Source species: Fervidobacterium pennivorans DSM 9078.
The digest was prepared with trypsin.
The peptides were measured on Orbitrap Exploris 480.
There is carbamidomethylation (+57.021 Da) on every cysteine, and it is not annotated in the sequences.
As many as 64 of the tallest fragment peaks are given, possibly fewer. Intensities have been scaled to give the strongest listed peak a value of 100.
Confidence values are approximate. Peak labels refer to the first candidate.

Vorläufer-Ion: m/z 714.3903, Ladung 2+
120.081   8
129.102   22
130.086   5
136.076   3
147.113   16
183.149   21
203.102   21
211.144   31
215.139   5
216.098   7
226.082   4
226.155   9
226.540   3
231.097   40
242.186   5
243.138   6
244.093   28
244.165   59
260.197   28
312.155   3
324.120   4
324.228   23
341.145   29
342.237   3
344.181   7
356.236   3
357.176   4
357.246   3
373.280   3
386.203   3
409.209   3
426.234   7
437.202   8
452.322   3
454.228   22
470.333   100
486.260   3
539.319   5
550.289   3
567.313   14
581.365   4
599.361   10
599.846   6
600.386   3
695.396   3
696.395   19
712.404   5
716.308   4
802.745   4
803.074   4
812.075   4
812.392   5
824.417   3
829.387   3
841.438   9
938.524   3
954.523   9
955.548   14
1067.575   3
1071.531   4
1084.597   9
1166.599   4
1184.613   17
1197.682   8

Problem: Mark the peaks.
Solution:
  147.113 y1
  244.165 y2
  357.246 y3
  955.548 y8
  1084.597 y9
  1197.682 y10
  231.097 b2
  344.181 b3
  716.308 b6
  829.387 b7
  1071.531 b9
  1184.613 b10
  129.102 y1-H2O
  130.086 y1-NH3
  226.155 y2-H2O
  938.524 y8-NH3
  1067.575 y9-NH3
  1166.599 b10-H2O
  203.102 a2
  357.176 internal-LEN

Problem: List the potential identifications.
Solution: TELENELNKIPK [secure]

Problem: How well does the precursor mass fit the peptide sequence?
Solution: Since the calculated m/z is 714.3907, the error works out to -0.5 ppm.

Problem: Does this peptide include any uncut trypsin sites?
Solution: Missed cleavage count: 1; located after K9.

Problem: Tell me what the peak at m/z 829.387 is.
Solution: The peak at m/z 829.387 is b7: the first 7 residues (TELENEL), charge 1+.